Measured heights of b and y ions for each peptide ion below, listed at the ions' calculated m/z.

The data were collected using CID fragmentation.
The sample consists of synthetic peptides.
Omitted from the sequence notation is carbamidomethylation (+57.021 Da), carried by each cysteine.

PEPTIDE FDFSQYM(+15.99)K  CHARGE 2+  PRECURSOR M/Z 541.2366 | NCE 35
263.103 47 b2
294.148 6 y2
410.171 45 b3
457.212 21 y3
467.702 2 y7 2+
497.203 6 b4
585.270 16 y4
625.262 7 b5
672.302 57 y5
788.325 3 b6
819.371 100 y6
934.398 14 y7
935.360 15 b7

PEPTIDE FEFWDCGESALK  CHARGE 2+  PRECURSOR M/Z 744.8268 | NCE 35
260.197 4 y2
277.118 35 b2
331.234 4 y3
418.266 16 y4
424.187 23 b3
533.237 3 y9 2+
547.309 4 y5
604.330 13 y6
606.771 100 y10 2+
610.266 18 b4
725.293 17 b5
764.361 38 y7
879.388 90 y8
885.324 6 b6
942.345 2 b7
1065.467 74 y9
1071.388 14 b8
1158.420 3 b9
1212.535 91 y10
1229.457 6 b10
1341.578 2 y11
1342.541 15 b11

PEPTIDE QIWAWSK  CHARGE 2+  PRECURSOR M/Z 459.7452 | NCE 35
234.145 88 y2
242.150 12 b2
339.174 100 y5 2+
420.224 75 y3
491.261 88 y4
677.341 75 y5